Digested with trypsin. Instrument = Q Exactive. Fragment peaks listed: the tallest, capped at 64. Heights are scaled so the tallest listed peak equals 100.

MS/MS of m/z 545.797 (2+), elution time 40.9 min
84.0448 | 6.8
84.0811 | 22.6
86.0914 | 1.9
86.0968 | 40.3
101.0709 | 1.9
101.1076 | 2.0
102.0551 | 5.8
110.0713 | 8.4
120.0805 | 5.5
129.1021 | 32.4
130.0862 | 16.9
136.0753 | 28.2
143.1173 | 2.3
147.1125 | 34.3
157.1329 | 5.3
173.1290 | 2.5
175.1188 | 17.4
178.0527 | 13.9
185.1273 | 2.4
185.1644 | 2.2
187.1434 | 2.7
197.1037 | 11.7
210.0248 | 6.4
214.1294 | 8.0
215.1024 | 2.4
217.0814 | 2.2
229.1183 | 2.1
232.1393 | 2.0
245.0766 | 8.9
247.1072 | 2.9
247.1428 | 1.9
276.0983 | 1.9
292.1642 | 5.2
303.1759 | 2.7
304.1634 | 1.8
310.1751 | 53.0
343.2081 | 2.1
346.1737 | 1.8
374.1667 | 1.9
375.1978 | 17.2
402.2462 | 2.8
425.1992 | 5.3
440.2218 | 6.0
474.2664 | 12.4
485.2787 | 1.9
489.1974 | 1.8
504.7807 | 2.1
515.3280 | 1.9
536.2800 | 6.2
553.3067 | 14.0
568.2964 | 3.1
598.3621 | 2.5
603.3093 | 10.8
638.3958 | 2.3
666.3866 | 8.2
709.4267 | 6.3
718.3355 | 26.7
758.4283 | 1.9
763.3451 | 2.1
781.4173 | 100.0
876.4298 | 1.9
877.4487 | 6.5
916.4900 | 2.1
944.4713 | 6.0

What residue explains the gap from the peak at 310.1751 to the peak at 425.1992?
Difference 115.0241, in line with aspartate (D) (residue mass 115.0269).

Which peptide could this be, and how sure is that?
GRPELIDYK
ID confidence: almost certain, 99%

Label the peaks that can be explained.
y1 (147.1125); y2 (310.1751); y3 (425.1992); b2 (214.1294); b4 (440.2218); b5 (553.3067); b6 (666.3866); b7 (781.4173); b8 (944.4713); y1-H2O (129.1021); y1-NH3 (130.0862); y2-H2O (292.1642); b2-NH3 (197.1037); b5-NH3 (536.2800); a6 (638.3958); a8 (916.4900); internal-ID (229.1183); internal-PELID (568.2964); imm(E-H2O) (84.0448); imm(K-NH3) (84.0811); imm(L/I) (86.0968); imm(K) (101.1076); imm(E) (102.0551); imm(Y) (136.0753)

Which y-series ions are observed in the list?
y1, y2 and y3.